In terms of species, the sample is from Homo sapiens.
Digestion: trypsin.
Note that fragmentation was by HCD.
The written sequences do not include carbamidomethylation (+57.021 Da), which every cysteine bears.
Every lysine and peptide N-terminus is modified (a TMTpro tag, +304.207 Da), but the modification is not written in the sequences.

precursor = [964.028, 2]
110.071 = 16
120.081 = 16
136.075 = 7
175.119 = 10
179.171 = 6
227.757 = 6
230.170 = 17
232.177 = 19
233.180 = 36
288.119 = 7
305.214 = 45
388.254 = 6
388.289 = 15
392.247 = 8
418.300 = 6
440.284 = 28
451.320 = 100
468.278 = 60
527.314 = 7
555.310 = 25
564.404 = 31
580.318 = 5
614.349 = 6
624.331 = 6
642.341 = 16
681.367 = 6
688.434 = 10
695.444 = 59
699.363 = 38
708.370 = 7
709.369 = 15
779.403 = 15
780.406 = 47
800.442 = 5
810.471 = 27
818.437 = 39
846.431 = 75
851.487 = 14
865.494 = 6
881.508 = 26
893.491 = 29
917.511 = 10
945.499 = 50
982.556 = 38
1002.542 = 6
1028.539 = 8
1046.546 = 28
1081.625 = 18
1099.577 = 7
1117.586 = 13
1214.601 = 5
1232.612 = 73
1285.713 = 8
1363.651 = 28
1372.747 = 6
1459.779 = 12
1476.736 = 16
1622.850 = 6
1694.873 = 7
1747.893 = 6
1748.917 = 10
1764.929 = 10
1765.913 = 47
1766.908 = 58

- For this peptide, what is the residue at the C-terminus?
  K = lysine.

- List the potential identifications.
  YSSGFVTADMIK
Match confidence: secure, 99%

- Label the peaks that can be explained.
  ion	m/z
y1	451.320
y2	564.404
y3	695.444
y4	810.471
y5	881.508
y6	982.556
y7	1081.625
y9	1285.713
y10	1372.747
y11	1459.779
b1	468.278
b2	555.310
b3	642.341
b4	699.363
b5	846.431
b6	945.499
b7	1046.546
b8	1117.586
b9	1232.612
b10	1363.651
b11	1476.736
b3-H2O	624.331
b7-H2O	1028.539
b8-H2O	1099.577
b9-H2O	1214.601
a1	440.284
a2	527.314
a3	614.349
a5	818.437
int TAD	288.119
immonium F	120.081
immonium Y	136.075
whole tag	305.214

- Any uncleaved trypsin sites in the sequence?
  There are none.

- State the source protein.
  NADH-cytochrome b5 reductase 2 (CYB5R2, Q6BCY4), residues 223 to 234.